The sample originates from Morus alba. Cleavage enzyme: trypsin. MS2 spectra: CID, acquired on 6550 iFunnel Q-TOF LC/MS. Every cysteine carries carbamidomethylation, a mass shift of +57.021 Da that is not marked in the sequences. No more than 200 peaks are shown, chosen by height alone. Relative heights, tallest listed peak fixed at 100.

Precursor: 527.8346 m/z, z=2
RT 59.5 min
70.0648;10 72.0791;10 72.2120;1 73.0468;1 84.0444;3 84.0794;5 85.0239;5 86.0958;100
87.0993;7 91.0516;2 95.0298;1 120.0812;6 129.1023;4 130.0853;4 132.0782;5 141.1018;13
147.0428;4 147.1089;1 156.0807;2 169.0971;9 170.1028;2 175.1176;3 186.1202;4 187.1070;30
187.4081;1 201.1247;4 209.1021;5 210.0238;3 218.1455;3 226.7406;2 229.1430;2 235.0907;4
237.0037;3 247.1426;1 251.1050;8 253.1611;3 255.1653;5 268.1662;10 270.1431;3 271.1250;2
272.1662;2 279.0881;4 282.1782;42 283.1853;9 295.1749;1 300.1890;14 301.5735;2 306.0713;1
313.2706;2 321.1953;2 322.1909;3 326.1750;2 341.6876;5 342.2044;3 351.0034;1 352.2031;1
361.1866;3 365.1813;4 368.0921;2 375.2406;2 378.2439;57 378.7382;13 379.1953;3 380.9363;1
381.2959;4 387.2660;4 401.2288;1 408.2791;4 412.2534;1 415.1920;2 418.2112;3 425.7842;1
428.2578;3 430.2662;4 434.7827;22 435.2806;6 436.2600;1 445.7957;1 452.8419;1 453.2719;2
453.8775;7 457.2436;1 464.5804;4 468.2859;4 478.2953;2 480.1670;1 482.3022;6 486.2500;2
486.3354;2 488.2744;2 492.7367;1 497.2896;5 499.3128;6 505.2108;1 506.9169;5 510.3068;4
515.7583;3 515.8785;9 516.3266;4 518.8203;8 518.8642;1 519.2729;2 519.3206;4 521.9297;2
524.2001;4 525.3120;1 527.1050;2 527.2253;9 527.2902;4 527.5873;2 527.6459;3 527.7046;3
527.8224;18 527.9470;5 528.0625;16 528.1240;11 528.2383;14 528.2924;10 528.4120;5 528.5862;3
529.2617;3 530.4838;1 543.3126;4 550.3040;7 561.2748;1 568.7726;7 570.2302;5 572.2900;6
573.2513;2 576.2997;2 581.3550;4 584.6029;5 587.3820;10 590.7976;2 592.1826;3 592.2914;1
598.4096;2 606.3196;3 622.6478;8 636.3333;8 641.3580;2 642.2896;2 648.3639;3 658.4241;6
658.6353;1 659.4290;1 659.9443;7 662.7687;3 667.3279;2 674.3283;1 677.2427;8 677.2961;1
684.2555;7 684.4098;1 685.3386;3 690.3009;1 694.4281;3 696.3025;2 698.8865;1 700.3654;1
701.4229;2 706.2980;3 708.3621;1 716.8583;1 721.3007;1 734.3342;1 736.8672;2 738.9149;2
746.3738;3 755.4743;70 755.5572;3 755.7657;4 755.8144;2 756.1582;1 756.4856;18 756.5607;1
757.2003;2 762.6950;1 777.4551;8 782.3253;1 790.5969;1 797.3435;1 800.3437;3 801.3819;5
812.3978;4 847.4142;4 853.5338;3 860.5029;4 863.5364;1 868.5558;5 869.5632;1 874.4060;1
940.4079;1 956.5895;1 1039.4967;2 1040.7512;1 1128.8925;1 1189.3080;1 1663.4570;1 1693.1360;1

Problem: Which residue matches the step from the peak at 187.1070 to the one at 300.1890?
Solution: The separation is 113.0820, consistent with leucine or isoleucine (L/I) at residue mass 113.0841.

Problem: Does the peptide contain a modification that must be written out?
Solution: Negative.

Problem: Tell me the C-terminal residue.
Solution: That is arginine (R).

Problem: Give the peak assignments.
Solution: y1 (175.1176) | y3 (387.2660) | y4 (486.3354) | y5 (587.3820) | y6 (658.4241) | y7 (755.4743) | y7²⁺ (378.2439) | y8 (868.5558) | y8²⁺ (434.7827) | y9²⁺ (478.2953) | b2 (187.1070) | b3 (300.1890) | b5 (468.2859) | y6-NH3²⁺ (321.1953) | y8-H2O²⁺ (425.7842) | b2-H2O (169.0971) | b3-H2O (282.1782) | precursor-H2O²⁺ (518.8203) | internal PAT (270.1431) | imm P (70.0648) | imm V (72.0791) | imm L/I (86.0958) | imm L/I+i (87.0993) | b2-H2O+i (170.1028) | y8²⁺+i (435.2806) | precursor-H2O²⁺+i (519.3206) | y6+i (659.4290) | y8+i (869.5632)

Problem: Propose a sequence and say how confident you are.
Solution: VSIPATVVLR, secure

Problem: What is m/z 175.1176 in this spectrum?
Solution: m/z 175.1176 is identified as y1, representing the last residue (R), charge 1+.

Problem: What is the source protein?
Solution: HIV Tat-specific factor 1-like protein (L484_011788, W9SSR5, Morus notabilis), residues 381 to 390.

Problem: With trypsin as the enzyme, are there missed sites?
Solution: Missed sites: 0.